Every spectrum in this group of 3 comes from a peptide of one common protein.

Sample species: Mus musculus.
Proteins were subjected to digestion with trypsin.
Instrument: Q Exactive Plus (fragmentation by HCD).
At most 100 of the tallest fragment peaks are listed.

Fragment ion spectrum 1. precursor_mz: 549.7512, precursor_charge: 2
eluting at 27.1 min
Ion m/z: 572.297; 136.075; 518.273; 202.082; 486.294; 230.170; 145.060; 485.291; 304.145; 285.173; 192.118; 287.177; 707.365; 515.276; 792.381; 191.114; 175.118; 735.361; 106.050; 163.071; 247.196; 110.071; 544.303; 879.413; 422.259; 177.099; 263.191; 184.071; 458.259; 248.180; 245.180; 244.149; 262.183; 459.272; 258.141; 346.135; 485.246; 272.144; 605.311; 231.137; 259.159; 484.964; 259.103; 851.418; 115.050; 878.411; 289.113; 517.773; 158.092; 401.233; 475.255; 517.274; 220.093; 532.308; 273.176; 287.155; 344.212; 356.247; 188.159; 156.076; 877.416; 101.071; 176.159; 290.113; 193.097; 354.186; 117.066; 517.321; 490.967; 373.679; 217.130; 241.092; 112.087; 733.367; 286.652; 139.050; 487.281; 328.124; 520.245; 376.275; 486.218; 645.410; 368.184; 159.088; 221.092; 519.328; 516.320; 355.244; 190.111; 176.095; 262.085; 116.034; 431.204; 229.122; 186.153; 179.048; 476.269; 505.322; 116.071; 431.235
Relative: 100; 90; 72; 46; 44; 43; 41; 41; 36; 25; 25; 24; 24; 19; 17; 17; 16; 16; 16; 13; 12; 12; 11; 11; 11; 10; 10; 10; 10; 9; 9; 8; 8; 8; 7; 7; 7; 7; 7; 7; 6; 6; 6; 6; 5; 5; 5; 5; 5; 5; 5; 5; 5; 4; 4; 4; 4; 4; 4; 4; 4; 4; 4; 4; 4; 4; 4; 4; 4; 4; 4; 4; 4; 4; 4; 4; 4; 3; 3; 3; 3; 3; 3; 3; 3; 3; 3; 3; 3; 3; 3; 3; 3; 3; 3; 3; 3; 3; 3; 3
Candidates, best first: {"(+229.16)-GGGGGGYGSGGS": "99%"}
Assignments: {"106.05": "y1", "136.08": "immonium Y", "145.06": "y2-H2O", "163.07": "y2", "202.08": "y3-H2O", "220.09": "y3", "230.17": "intact tag", "259.10": "int. GSGG", "289.11": "y4-H2O", "344.21": "b2", "346.14": "y5-H2O", "401.23": "b3", "458.26": "b4", "487.28": "a5", "515.28": "b5", "544.30": "a6", "572.30": "b6", "707.37": "a7", "735.36": "b7", "792.38": "b8", "851.42": "a9", "879.41": "b9"}

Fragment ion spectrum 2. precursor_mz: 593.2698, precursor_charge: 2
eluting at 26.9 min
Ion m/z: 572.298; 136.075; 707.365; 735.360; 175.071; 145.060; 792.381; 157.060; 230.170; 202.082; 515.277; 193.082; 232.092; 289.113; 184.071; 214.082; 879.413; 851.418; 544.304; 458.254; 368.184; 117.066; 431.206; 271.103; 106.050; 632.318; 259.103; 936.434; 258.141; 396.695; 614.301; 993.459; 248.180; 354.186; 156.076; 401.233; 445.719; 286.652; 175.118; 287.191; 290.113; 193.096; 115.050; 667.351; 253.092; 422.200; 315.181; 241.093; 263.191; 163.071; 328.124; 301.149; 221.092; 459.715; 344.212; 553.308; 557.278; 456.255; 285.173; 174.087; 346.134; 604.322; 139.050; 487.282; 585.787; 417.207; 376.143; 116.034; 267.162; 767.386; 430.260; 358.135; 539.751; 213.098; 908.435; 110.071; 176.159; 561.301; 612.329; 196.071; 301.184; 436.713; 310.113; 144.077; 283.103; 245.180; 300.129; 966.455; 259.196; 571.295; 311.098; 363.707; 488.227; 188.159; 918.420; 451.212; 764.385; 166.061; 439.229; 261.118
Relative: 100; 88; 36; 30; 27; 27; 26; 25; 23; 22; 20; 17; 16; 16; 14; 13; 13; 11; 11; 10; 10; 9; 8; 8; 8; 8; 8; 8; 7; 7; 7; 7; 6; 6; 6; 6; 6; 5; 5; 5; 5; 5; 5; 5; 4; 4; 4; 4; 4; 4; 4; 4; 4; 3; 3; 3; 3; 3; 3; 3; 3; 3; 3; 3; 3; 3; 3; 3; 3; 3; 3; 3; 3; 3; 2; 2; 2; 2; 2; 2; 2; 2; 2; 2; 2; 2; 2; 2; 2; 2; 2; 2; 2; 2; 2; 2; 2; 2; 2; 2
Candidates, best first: {"(+229.16)-GGGGGGYGSGGSS": "99%"}
Assignments: {"106.05": "y1", "115.05": "int. GG", "117.07": "int. GS-CO", "136.08": "immonium Y", "145.06": "int. GS", "175.07": "y2-H2O", "184.07": "int. GSG-H2O", "193.08": "y2", "193.10": "int. GY-CO", "202.08": "int. GSG", "221.09": "int. GY", "230.17": "intact tag", "232.09": "y3-H2O", "259.10": "int. GSGG", "259.20": "a1", "287.19": "b1", "289.11": "y4-H2O", "344.21": "b2", "376.14": "y5-H2O", "401.23": "b3", "430.26": "a4", "458.25": "b4", "487.28": "a5", "515.28": "b5", "544.30": "a6", "572.30": "b6", "707.37": "a7", "735.36": "b7", "764.39": "a8", "792.38": "b8", "851.42": "a9", "879.41": "b9", "908.44": "a10", "918.42": "b10-H2O", "936.43": "b10", "993.46": "b11"}

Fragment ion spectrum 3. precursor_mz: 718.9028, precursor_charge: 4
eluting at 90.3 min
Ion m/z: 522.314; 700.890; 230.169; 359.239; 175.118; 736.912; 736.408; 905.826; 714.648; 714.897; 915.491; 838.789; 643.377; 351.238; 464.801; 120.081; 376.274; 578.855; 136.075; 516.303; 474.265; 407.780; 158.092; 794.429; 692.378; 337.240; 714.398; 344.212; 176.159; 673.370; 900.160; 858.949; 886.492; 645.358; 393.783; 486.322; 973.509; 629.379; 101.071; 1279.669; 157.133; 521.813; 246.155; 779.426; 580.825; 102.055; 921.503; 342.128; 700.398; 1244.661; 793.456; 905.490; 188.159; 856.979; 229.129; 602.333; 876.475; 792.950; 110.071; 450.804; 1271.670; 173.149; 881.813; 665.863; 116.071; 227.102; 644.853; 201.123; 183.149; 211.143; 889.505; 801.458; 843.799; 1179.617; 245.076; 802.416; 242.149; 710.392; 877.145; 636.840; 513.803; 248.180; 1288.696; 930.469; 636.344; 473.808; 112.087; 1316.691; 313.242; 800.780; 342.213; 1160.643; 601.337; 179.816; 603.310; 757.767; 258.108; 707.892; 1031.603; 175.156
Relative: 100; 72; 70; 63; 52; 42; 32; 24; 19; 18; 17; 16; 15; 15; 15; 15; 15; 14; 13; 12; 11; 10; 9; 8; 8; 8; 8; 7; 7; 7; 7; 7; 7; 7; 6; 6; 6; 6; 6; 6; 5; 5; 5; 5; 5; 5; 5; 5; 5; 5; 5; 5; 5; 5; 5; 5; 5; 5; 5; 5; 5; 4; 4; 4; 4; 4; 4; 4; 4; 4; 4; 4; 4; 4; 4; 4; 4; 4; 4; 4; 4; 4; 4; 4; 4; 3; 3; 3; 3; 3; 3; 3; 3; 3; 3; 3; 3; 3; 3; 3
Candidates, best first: {"(+229.16)-NK(+229.16)LNDLEDALQQ(+0.98)AK(+229.16)EDLAR": "99%"}
Assignments: {"101.07": "immonium Q", "102.06": "immonium E", "112.09": "immonium R-NH3", "158.09": "y1-NH3", "175.12": "y1", "229.13": "y2-NH3", "230.17": "intact tag", "242.15": "int. LQ", "245.08": "int. ED", "246.16": "y2", "258.11": "int. QQ(+0.98)", "342.21": "y3-NH3", "344.21": "b1", "351.24": "b2²⁺", "359.24": "y3", "407.78": "b3²⁺", "464.80": "b4²⁺", "474.27": "y4", "513.80": "b5-NH3²⁺", "516.30": "y7²⁺", "522.31": "b5²⁺", "578.86": "b6²⁺", "580.83": "y8²⁺", "602.33": "int. K(+229.16)ED", "603.31": "y5", "636.34": "y9-NH3²⁺", "636.84": "y9-NH3²⁺ iso1", "643.38": "b7²⁺", "644.85": "y9²⁺", "673.37": "int. AK(+229.16)ED", "692.38": "b8-NH3²⁺", "700.89": "b8²⁺", "714.40": "prec-H2O⁴⁺", "714.65": "prec-NH3⁴⁺", "714.90": "prec-NH3⁴⁺ iso1", "736.41": "b9²⁺", "736.91": "y11²⁺", "792.95": "b10²⁺", "793.46": "b10²⁺ iso1", "794.43": "y12²⁺", "838.79": "b16³⁺", "843.80": "y18³⁺", "856.98": "b11²⁺", "858.95": "y13²⁺", "900.16": "b18³⁺", "915.49": "y14²⁺", "921.50": "b12²⁺", "1031.60": "y7", "1160.64": "y8", "1271.67": "y9-NH3", "1288.70": "y9"}

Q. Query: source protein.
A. Keratin, type II cytoskeletal 1 (KRT1, P04264, Homo sapiens).

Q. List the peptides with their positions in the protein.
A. NKLNDLEDALQQAKEDLAR (442-460), GGGGGGYGSGGS (519-530), GGGGGGYGSGGSS (519-531).

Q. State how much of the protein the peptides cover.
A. 5% of the protein: 32 of 644 residues.